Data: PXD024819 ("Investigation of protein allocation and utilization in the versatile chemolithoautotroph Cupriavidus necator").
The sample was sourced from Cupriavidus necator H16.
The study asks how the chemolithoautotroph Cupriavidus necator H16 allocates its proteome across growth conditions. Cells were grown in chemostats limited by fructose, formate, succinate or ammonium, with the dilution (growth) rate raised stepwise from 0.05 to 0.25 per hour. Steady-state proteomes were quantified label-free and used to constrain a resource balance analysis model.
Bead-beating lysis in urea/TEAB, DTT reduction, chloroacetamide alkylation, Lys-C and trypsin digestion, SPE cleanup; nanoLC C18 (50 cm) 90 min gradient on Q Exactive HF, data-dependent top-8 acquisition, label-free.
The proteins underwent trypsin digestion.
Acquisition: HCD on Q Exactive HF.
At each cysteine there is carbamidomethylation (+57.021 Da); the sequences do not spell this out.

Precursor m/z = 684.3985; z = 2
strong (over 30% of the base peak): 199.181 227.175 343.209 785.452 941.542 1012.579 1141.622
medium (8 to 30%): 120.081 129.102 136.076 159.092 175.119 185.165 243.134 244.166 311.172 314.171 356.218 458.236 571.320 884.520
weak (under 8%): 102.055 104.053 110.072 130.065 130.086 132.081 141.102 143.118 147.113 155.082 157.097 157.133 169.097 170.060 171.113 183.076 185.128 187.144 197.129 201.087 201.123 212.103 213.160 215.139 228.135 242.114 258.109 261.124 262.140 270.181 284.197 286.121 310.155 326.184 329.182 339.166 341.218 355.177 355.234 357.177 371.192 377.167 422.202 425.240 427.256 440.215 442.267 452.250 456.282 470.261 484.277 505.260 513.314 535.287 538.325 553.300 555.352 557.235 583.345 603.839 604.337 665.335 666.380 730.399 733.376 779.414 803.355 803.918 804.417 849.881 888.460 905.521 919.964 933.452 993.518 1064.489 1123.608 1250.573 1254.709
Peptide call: LLEAGVTLLDPAR, confident, 99%
Modifications: none
Formula: C61H106N16O19
Calculated mass: 1366.7820 Da
Mass error: +0.3 ppm
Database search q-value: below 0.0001
Species: Cupriavidus necator
Observed mass: 1366.782 Da
Residues whose order the peaks leave open: T7-L8, P11-A12
Peak annotations: 175.119 (y1+); 343.209 (y3+); 458.236 (y4+); 571.320 (y5+); 785.452 (y7+); 884.520 (y8+); 941.542 (y9+); 1012.579 (y10+); 1141.622 (y11+); 1254.709 (y12+); 227.175 (b2+); 356.218 (b3+); 427.256 (b4+); 484.277 (b5+); 583.345 (b6+); 326.184 (y3-NH3+); 1123.608 (y11-H2O+); 666.380 (b7-H2O+); 199.181 (a2+); 456.282 (a5+); 555.352 (a6+); 129.102 (internal GV-CO); 141.102 (internal PA-CO); 157.097 (internal GV); 169.097 (internal PA); 183.076 (internal EA-H2O); 187.144 (internal TL-CO); 197.129 (internal TL-H2O); 201.087 (internal EA); 201.123 (internal VT); 215.139 (internal TL); 228.135 (internal AGV); 243.134 (internal LE); 258.109 (internal EAG); 314.171 (internal LEA); 329.182 (internal AGVT); 357.177 (internal EAGV); 371.192 (internal LEAG); 102.055 (imm E)